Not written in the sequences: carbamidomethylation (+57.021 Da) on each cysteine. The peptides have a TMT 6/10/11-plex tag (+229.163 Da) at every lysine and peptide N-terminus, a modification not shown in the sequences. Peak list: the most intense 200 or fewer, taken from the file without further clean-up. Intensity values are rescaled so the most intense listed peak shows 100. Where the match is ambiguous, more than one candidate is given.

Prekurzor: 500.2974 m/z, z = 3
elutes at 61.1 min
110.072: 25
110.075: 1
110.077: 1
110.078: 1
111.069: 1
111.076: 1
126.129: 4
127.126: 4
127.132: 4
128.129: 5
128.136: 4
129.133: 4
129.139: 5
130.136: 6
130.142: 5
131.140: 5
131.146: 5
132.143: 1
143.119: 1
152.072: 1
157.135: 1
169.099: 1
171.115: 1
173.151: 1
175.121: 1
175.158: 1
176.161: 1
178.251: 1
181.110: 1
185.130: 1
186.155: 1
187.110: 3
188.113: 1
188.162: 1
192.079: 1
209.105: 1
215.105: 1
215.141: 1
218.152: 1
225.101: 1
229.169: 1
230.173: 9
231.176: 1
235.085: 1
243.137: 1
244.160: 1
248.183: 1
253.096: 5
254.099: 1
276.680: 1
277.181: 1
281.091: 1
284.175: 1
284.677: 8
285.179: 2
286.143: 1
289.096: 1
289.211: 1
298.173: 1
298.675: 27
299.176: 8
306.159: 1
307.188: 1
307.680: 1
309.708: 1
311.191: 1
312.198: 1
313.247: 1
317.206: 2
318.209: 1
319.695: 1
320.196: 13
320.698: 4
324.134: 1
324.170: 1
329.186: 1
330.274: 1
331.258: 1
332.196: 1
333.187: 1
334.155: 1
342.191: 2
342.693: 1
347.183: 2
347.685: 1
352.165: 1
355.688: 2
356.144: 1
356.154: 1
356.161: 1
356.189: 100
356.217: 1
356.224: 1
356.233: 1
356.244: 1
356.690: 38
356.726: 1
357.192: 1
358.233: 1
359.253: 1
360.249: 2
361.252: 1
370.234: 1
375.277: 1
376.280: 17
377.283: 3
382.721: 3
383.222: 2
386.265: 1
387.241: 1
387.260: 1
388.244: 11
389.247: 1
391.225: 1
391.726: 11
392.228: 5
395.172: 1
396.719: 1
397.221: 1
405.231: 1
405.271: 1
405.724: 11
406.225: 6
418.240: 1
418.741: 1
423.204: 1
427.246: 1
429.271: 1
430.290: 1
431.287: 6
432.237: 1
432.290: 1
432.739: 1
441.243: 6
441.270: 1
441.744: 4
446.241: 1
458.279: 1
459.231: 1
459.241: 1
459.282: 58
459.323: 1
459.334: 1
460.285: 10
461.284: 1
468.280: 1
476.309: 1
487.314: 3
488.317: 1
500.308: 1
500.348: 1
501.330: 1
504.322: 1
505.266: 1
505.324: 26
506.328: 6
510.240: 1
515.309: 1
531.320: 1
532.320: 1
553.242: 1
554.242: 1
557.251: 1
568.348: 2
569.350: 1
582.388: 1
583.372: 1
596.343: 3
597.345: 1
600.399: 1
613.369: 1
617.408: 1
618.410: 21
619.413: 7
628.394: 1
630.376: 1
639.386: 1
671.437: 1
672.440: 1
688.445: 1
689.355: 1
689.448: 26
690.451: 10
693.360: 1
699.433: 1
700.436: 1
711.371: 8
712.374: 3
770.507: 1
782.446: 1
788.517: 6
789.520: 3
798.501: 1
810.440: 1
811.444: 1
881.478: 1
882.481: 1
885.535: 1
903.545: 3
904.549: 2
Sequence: SAAHDVALEK
Assignment confidence: 99%
Not ruled out: none in contention
Formula: C60[13C]8H113N15[15N]2O20 | Monoisotopic mass: 1497.8557 Da | Precursor mass error: +9.8 ppm | Intensity explained: 81% | Bond coverage: 9 of 9 | Source protein: DUF3786 domain-containing protein (Dhaf_3721, B8FRH7) | Position in protein: 4-13 | Neutral mass: 1497.870 Da | Specificity: one end was not made by the enzyme | Order not fixed by the main ion series: none
Labelled peaks: y1 376.28 | y2 505.32 | y3 618.41 | y3(2+) 309.71 | y4 689.45 | y5 788.52 | y6 903.55 | b1 317.21 | b2 388.24 | b3 459.28 | b4 596.34 | b4(2+) 298.68 | b5 711.37 | b5(2+) 356.19 | b6 810.44 | b6(2+) 405.72 | b7 881.48 | b7(2+) 441.24 | y1-17 359.25 | y2-18 487.31 | y2-18(2+) 244.16 | y3-18 600.40 | y4-18 671.44 | y5-18 770.51 | y6-18 885.54 | b2-18 370.23 | b3-18 441.27 | b5-18 693.36 | b5-18(2+) 347.18 | b6-18(2+) 396.72 | b7-18(2+) 432.24 | a1 289.21 | a2 360.25 | a3 431.29 | a4 568.35 | a6 782.45 | internal-VA-28 143.12 | internal-AL-28 157.14 | internal-VA 171.12 | internal-AH-28 181.11 | internal-AL 185.13 | internal-DV-28 187.11 | internal-AH 209.11 | internal-DV 215.11 | internal-LE-28 215.14 | internal-HD-28 225.10 | internal-LE 243.14 | internal-HD 253.10 | internal-DVA 286.14 | internal-AHD 324.13 | internal-HDV 352.17 | internal-AAHD 395.17 | internal-AHDV 423.20 | imm. H 110.07 | intact tag 230.17 | reporter ion 126.13 | reporter ion 127.13 | reporter ion 127.13 | reporter ion 128.13 | reporter ion 128.14 | reporter ion 129.13 | reporter ion 129.14 | reporter ion 130.14 | reporter ion 130.14 | reporter ion 131.14 | reporter ion 131.15 | reporter ion+i 132.14 | internal-DV-28+i 188.11 | intact tag+i 231.18 | internal-HD+i 254.10 | b4(2+)+i 299.18 | b1+i 318.21 | b5-18(2+)+i 347.69 | a2+i 361.25 | y1+i 377.28 | b2+i 389.25 | b6-18(2+)+i 397.22 | b6(2+)+i 406.23 | a3+i 432.29 | b7-18(2+)+i 432.74 | b7(2+)+i 441.74 | b3+i 460.29 | b3+2i 461.28 | y2-18+i 488.32 | y2+i 506.33 | a4+i 569.35 | b4+i 597.35 | y3+i 619.41 | y4-18+i 672.44 | y4+i 690.45 | b5+i 712.37 | y5+i 789.52 | b6+i 811.44 | b7+i 882.48 | y6+i 904.55

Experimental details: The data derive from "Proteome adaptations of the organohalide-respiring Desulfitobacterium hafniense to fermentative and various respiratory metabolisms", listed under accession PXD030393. Organism(s): Desulfitobacterium hafniense DCB-2. Sample conditions: strain: DCB-2; material: cells; extract: OFF-Gel peptide fraction; fraction: 05. Protease used: trypsin. Spectra were acquired by HCD fragmentation; the instrument was Orbitrap Fusion Lumos.